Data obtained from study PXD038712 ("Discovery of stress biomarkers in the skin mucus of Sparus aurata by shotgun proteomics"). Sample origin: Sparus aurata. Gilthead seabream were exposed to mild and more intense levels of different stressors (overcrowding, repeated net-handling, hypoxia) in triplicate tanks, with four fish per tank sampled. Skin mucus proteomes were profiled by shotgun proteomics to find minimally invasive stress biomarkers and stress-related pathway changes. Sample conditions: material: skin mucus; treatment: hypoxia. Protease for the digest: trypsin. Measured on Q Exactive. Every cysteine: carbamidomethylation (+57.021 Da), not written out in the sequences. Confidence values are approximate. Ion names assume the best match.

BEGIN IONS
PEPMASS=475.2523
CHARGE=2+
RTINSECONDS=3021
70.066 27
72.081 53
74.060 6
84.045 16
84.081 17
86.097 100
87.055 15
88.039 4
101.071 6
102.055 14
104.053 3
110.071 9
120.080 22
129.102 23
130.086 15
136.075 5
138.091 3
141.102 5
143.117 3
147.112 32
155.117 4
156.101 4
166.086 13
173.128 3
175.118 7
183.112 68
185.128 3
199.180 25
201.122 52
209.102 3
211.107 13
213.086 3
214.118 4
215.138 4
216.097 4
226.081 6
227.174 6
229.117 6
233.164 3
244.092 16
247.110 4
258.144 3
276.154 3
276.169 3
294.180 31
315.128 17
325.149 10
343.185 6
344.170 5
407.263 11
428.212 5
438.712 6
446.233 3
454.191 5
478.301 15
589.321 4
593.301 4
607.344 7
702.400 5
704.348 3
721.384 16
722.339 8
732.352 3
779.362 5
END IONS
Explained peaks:
147.112	y1
294.180	y2
407.263	y3
478.301	y4
607.344	y5
721.384	y6
229.117	b2
129.102	y1-H2O
130.086	y1-NH3
276.169	y2-H2O
211.107	b2-H2O
325.149	b3-H2O
454.191	b4-H2O
102.055	a1
201.122	a2
185.128	internal AL
214.118	internal VN
216.097	internal NE-CO
226.081	internal NE-H2O
244.092	internal NE
315.128	internal NEA
428.212	internal NEAL
72.081	Imm-V
84.045	Imm-E-H2O
84.081	Imm-K-NH3
86.097	Imm-L/I
87.055	Imm-N
120.080	Imm-F
Likeliest peptide: EVNEALFK, probability 0.99
PTMs: none | Cleavages seen: 6 of 7 | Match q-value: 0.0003 | Taxon: Sparus aurata | Residues whose order the peaks leave open: E1-V2